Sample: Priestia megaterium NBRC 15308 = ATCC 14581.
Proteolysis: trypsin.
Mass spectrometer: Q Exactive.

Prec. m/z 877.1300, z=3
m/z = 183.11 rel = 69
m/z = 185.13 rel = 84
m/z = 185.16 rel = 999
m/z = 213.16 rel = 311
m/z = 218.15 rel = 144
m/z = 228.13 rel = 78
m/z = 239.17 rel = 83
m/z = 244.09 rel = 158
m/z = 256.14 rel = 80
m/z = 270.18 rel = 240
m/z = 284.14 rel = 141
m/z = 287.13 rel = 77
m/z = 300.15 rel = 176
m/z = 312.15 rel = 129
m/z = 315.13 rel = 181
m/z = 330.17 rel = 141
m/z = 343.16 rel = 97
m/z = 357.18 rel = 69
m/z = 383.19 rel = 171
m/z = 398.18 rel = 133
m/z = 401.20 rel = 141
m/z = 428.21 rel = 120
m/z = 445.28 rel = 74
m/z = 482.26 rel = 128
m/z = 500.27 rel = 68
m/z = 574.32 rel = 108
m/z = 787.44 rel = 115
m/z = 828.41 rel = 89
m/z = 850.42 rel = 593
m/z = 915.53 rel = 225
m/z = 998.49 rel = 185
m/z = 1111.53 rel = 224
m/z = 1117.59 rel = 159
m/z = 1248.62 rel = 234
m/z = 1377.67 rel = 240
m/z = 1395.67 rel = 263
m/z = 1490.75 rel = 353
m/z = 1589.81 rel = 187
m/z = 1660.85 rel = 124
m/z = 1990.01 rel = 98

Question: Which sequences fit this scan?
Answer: IVGADALTDLAVLEMSDKNVEQVAK [0.99]

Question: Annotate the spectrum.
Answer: int AL at 185.13; a2 at 185.16; b2 at 213.16; y2 at 218.15; int QV at 228.13; int GAD at 244.09; b3 at 270.18; int DAL at 300.15; int LTD-H2O at 312.15; int GADA at 315.13; int LTD at 330.17; int NVE at 343.16; int VEQ at 357.18; int DALT at 401.20; y4 at 445.28; y5 at 574.32; y7 at 787.44; y8 at 915.53; y10 at 1117.59; y11 at 1248.62; y12 at 1377.67; y13 at 1490.75; y14 at 1589.81; y15 at 1660.85; y18 at 1990.01